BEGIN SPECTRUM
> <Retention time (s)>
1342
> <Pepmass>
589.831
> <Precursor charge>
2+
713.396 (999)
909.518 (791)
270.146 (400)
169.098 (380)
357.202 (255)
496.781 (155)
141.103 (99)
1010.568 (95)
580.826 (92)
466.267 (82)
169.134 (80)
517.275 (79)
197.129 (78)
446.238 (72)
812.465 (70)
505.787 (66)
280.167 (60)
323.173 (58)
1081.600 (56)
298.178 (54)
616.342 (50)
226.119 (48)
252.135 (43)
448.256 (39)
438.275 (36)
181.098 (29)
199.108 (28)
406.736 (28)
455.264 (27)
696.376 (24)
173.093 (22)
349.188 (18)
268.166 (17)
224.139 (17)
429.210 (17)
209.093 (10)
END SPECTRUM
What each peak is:
- y3, 349.188
- y4, 446.238
- y5, 517.275
- y6, 616.342
- y7, 713.396
- y7(2+), 357.202
- y8, 812.465
- y8(2+), 406.736
- y9, 909.518
- y9(2+), 455.264
- y10, 1010.568
- y10(2+), 505.787
- y11, 1081.600
- b2, 169.098
- b3, 270.146
- b5, 466.267
- y4-17, 429.210
- y7-17, 696.376
- y10-18(2+), 496.781
- b3-18, 252.135
- b5-18, 448.256
- a2, 141.103
- a5, 438.275
- precursor-18(2+), 580.826
- internal PV-28, 169.134
- internal AT, 173.093
- internal TP-18, 181.098
- internal PV, 197.129
- internal TP, 199.108
- internal PVA, 268.166
- internal TPV-18, 280.167
- internal TPV, 298.178
Candidate: PATPVPVAPSSR (confidence 0.99)
PTMs: none | Taxon: Homo sapiens | Precursor neutral mass: 1177.647 Da | Order taken from the database: S10-R12

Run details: Sample: Homo sapiens. Peptides were generated by digestion with trypsin. Spectra were acquired by HCD fragmentation.